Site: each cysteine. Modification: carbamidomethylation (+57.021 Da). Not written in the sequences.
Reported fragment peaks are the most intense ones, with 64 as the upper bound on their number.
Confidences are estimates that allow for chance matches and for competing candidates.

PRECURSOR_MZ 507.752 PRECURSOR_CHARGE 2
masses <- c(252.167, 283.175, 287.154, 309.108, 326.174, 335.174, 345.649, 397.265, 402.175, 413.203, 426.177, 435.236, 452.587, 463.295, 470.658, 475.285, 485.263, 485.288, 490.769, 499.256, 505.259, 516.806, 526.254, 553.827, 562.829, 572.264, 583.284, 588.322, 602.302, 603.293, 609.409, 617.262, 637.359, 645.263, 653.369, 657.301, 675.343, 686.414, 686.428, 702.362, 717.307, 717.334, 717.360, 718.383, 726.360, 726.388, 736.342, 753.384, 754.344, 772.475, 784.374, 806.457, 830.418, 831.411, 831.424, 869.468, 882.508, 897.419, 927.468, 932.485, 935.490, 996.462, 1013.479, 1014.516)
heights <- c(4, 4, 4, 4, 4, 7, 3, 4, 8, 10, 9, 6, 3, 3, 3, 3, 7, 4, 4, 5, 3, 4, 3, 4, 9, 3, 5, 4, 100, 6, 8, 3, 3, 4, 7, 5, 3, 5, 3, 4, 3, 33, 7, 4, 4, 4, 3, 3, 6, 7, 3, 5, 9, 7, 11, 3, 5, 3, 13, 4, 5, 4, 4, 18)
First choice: SPIDPSWGR
Match probability: 99%
PTMs: none
Molecular formula: C45H67N13O14
Calculated monoisotopic mass: 1013.4930 Da
Bonds covered: 5 of 8
Observed mass: 1013.489 Da
Residues whose order the peaks leave open: S6-R9
Annotated peaks:
* 602.30 = y5
* 717.33 = y6
* 927.47 = y8
* 413.20 = b4
* 830.42 = y7
* 326.17 = internal PID
* 505.26 = y4

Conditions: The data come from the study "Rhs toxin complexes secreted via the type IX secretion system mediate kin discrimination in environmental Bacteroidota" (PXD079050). The sample originates from Chryseobacterium nematophagum. Sample details: material: culture supernatant (secreted proteins); genotype: wild type; time: overnight culture; extract: TCA precipitation. The proteins were cleaved with trypsin. The measurements were made on timsTOF HT.